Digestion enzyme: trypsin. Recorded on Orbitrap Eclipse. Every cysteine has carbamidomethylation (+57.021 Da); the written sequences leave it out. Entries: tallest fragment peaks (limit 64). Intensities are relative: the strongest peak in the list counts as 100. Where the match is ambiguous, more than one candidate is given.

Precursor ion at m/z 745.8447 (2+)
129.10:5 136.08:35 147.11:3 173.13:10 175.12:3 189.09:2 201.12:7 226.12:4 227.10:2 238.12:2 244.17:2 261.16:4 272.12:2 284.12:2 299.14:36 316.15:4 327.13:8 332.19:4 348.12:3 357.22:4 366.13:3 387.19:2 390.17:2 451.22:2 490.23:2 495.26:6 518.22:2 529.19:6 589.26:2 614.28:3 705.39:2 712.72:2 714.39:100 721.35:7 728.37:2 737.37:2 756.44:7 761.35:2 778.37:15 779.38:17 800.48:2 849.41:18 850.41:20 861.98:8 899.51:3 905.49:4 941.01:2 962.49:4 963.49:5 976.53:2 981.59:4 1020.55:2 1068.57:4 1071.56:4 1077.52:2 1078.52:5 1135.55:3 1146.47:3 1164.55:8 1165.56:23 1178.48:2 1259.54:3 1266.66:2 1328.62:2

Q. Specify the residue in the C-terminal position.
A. Lysine, K.

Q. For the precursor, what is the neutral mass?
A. 1489.675 Da, calculated as (m/z − 1.00728) × 2.

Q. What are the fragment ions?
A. 299.14 a(2), 136.08 immonium Y, 850.41 y(8) isotope, 849.41 y(8), 778.37 y(7), 327.13 b(2), 1164.55 y(11), 721.35 y(6), 495.26 y(4), 529.19 b(4), 129.10 y(1)-H2O, 261.16 y(2), 332.19 y(3), 226.12 internal AGP, 962.49 y(9), 316.15 internal SDI, 366.13 internal YSD, 147.11 y(1), 348.12 internal YSD-H2O, 390.17 internal PEY, 284.12 internal GPE, 761.35 y(7)-NH3, 387.19 internal SDIA, 1077.52 y(10)

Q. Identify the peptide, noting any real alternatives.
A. YYSDIAGPEYANK, 99%

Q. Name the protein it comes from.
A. Mitochondrial phosphate carrier protein 3 (KIW84_033143, A0A9D5AZK3, Pisum sativum), residues 154 to 166.

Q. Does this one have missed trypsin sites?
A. It has none.

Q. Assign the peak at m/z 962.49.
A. Peak m/z 962.49 -> y(9): the last 9 residues (IAGPEYANK), charge 1+.